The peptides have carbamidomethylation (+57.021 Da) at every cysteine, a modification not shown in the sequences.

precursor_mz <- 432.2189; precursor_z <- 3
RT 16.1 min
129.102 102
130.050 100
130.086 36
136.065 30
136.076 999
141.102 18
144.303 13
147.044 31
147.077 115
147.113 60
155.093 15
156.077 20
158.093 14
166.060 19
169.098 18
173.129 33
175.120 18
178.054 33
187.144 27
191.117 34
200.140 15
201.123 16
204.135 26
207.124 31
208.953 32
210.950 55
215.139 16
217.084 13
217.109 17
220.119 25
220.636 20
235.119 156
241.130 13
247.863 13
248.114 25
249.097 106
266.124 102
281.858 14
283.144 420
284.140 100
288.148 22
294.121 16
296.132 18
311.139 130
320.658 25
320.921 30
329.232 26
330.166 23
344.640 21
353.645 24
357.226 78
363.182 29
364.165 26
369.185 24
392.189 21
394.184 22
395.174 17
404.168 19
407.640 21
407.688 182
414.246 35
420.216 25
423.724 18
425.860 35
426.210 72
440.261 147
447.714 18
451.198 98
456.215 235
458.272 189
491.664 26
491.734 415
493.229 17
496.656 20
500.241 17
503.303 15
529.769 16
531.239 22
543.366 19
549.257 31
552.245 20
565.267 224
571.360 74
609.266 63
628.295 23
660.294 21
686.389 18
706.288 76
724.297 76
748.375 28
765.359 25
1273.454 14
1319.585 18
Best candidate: RTVTLDGTSCGK
Posterior probability: 99%
Competing matches: none found
PTMs: only the fixed ones | Elemental formula: C51H91N17O20S | Monoisotopic mass: 1293.6347 Da | Mass error: +0.1 ppm | Share of listed intensity explained: 22% | Cleavages seen: 9 of 11 | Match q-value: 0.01 | Source protein: Uncharacterized protein (rsc12, Q54Y53) | Location: 24-35 | Precursor neutral mass: 1293.635 Da | Cleavage: one end was not made by the enzyme | Residues whose order the peaks leave open: R1-V3
Annotated peaks: y1+ (147.113), y2+ (204.135), y3+ (364.165), y4+ (451.198), y5+ (552.245), y6+ (609.266), y7+ (724.297), b3+ (357.226), b4+ (458.272), b5+ (571.360), b6+ (686.389), y1-H2O+ (129.102), y1-NH3+ (130.086), y6-H2O++ (296.132), y7-H2O+ (706.288), y7-H2O++ (353.645), b2-NH3+ (241.130), b4-H2O+ (440.261), b4-H2O++ (220.636), a3+ (329.232), a5+ (543.366), precursor-H2O+++ (426.210)

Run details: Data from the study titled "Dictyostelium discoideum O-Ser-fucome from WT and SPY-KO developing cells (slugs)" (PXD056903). The specimen is from Dictyostelium discoideum. Sample conditions: strain: AX3; genotype: wild type; treatment: immunoprecipitation with anti-O-Ser-fucose antibody; extract: anti-FOS immunoprecipitate. The enzyme used for digestion was trypsin. The spectra come from Q Exactive Plus, and fragmentation was by HCD.